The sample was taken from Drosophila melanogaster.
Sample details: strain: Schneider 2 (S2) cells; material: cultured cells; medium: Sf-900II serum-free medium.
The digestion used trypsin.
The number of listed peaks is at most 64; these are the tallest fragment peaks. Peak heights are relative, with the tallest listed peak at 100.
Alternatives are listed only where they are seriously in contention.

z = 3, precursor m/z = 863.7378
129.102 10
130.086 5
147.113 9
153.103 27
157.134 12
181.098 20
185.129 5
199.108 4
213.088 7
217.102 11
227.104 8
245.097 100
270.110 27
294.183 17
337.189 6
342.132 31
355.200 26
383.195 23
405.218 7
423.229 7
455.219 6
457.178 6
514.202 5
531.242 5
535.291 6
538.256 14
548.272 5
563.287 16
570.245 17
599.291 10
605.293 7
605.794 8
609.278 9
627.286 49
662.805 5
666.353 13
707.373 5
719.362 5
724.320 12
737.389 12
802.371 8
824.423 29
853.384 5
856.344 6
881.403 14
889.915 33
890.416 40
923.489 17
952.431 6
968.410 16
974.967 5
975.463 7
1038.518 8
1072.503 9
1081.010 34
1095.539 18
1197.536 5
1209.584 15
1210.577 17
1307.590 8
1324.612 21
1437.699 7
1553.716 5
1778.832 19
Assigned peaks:
129.102: y1-H2O
130.086: y1-NH3
147.113: y1
157.134: a2
185.129: b2
270.110: PDG internal
294.183: y2
342.132: PED internal
383.195: PDGL internal
405.218: y3-H2O
423.229: y3
455.219: LPED internal
457.178: PM[Oxidation]PD internal
514.202: PM[Oxidation]PDG internal
538.256: y4
548.272: y10²⁺
570.245: PEDID internal
605.293: y11²⁺
605.794: y11²⁺ M+1
627.286: PM[Oxidation]PDGL internal
662.805: y12²⁺
666.353: y5
719.362: y13²⁺
737.389: y6
802.371: y22³⁺
824.423: y7
881.403: y16-NH3²⁺
889.915: y16²⁺
890.416: y16²⁺ M+1
923.489: y8
974.967: y18²⁺
975.463: y18²⁺ M+1
1038.518: y9
1072.503: y20-NH3²⁺
1081.010: y20²⁺
1095.539: y10
1209.584: y11
1210.577: y11 M+1
1307.590: y12-NH3
1324.612: y12
1437.699: y13
1778.832: y16
What it could be:
1. ALPM[Oxidation]PDGLPEDIDNGDVSAKDEFK (prob. 0.99)
Modified residues: oxidation on M4; Chemical formula: C111H173N27O42S; Theoretical neutral mass: 2588.1952 Da; Mass error: -1.4 ppm; Cleavages seen: 17 of 23; Species: Drosophila melanogaster; Observed mass: 2588.192 Da; Stretches of unproven order: A1-L2, P3-M4, P5-D6, G7-L8, P9-D11